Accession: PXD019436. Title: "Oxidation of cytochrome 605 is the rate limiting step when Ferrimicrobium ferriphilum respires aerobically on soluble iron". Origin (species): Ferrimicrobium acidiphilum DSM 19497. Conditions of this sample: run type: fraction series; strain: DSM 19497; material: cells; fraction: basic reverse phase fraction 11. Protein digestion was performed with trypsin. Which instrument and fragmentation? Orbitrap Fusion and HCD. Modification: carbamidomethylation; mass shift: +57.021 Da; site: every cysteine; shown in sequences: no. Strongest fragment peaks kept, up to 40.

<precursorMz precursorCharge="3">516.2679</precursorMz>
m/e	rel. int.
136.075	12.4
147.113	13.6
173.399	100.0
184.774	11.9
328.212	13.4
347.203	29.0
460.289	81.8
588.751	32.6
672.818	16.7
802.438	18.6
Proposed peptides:
  ATDALAMADNIITAR: 60%
Neutral mass: 1545.782 Da
Assignments:
mz,ion
347.20,y3
460.29,y4
802.44,y7